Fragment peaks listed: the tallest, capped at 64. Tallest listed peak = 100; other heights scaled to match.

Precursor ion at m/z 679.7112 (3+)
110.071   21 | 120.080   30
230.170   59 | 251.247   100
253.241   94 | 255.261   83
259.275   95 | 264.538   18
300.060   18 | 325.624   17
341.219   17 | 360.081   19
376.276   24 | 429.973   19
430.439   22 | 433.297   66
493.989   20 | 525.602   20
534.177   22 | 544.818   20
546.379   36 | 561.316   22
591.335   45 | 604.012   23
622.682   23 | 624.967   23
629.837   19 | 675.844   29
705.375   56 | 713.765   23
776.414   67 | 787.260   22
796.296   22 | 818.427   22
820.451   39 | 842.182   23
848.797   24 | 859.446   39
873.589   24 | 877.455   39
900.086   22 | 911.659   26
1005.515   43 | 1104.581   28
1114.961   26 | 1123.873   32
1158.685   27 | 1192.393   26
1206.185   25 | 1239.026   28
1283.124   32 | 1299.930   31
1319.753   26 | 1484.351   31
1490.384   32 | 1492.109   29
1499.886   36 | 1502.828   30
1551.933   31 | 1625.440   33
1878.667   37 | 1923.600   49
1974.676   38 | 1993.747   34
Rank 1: (tmt)-FVDNATQVINC(cam)IGK(tmt) (prob. 99%)
Modifications: a TMT 6/10/11-plex tag on the N-terminus, carbamidomethylation on C11 and a TMT 6/10/11-plex tag on K14; Chemical formula: C84[13C]8H151N21[15N]2O26S; Calculated monoisotopic mass: 2036.1130 Da; Precursor mass error: -0.6 ppm; Cleavages seen: 10 of 13; Protein match: Androglobin (MGAL_10B065436, A0A8B6EPP0); Protein positions: 925-938; Organism: Mytilus galloprovincialis; Neutral mass: 2036.112 Da
Peak annotations:
ion	m/z
F immonium	120.080
whole tag	230.170
int. QVI	341.219
y1	376.276
y2	433.297
y3	546.379
b3	591.335
b4	705.375
b5	776.414
y5	820.451
b6-H2O	859.446
b6	877.455
b7	1005.515
b8	1104.581

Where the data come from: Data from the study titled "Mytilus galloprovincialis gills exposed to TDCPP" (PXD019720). Material from Mytilus galloprovincialis was analysed. Conditions of this sample: run type: fraction series; material: gills; mixed conditions: control, solvent control (acetone) and TDCPP 10 µg/L at 7 and 28 days; extract: high pH reversed-phase peptide fraction; fraction: fraction 6. Proteins were subjected to digestion with trypsin. Mass spectrometer used: LTQ Orbitrap Elite.